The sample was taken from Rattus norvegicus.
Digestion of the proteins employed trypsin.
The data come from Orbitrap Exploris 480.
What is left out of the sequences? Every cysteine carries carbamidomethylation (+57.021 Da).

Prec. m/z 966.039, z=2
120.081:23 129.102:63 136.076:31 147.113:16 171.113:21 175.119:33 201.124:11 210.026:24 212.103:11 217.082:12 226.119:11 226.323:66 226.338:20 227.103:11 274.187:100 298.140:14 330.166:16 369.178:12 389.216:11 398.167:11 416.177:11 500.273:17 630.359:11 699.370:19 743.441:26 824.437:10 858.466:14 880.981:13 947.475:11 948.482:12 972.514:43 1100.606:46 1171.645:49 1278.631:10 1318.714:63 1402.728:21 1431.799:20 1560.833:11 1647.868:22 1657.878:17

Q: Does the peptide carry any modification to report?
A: None to report.

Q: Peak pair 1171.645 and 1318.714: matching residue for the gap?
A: The gap equals 147.069 and corresponds to phenylalanine (F), which has a residue mass of 147.068.

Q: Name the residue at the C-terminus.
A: Arginine [R].

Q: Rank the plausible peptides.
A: VAISELFAKNDLAAVDVR
Confidence: 0.90

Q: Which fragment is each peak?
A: 120.081 [immonium F], 171.113 [b2], 175.119 [y1], 201.124 [int IS], 217.082 [int SE], 274.187 [y2], 330.166 [int ISE], 389.216 [y3], 500.273 [b5], 630.359 [y6], 743.441 [y7], 824.437 [y15++], 858.466 [y8], 880.981 [y16++], 972.514 [y9], 1100.606 [y10], 1171.645 [y11], 1318.714 [y12], 1431.799 [y13], 1560.833 [y14], 1647.868 [y15], 1657.878 [b16]

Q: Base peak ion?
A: Peak m/z 274.187 -> y2: the last 2 residues (VR), charge 1+.

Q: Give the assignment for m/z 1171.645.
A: The ion at m/z 1171.645 is y11, corresponding to the last 11 residues (AKNDLAAVDVR), charge 1+.

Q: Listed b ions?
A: b2, b5 and b16.

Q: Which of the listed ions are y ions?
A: y1, y2, y3, y6, y7, y8, y9, y10, y11, y12, y13, y14, y15 and y16.